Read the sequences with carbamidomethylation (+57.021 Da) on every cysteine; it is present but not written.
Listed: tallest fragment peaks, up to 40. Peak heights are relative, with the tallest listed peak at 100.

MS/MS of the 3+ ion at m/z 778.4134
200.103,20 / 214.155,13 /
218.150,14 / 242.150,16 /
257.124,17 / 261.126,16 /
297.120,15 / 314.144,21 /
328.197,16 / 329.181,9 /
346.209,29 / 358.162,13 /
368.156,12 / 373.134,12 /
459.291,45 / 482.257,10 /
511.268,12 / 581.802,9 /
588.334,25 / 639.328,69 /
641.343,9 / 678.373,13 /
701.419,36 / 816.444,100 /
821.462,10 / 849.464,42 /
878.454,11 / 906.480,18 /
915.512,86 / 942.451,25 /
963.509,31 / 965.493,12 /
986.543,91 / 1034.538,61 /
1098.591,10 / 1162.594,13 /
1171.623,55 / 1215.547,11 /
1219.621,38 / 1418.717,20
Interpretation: IM[Oxidation]IHQPLGGAQGQAVDIEIQAK (99%)
Formula: C101H169N29O32S
Share of listed intensity explained: 89%
Bonds covered: 17 of 21
Order not fixed by the main ion series: I1-M2, I3-H4, P6-L7, A21-K22
What each peak is: 200.103 int(AQ) | 214.155 int(IQ-CO) | 218.150 y2+ | 242.150 int(IQ) | 257.124 int(GAQ) | 261.126 b2+ | 314.144 int(QGQ) | 328.197 y3-H2O+ | 329.181 y3-NH3+ | 346.209 y3+ | 358.162 int(DIE) | 459.291 y4+ | 482.257 b9++ | 511.268 b4+ | 581.802 b11++ | 588.334 y5+ | 639.328 b5+ | 641.343 y12-H2O++ | 701.419 y6+ | 816.444 y7+ | 821.462 a7+ | 849.464 b7+ | 906.480 b8+ | 915.512 y8+ | 963.509 b9+ | 986.543 y9+ | 1034.538 b10+ | 1162.594 b11+ | 1171.623 y11+ | 1219.621 b12+ | 1418.717 b14+

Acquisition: The study's record names Synechococcus sp. and Picosynechococcus sp. PCC 7002. Experimental condition: strain: PCC 7002; material: cells; medium: A+ medium, 37 °C, continuous light; treatment: biotin-phenol 2.5 mM 30 min then H2O2 10 mM 1 min (APEX2 labelling); extract: streptavidin enrichment of biotinylated proteins, on-bead trypsin digest. The peptides result from digestion with trypsin. MS/MS acquired on Q Exactive HF-X. Peaks come from MaxQuant's processed lists, in which most multiply charged fragments are given as 1+.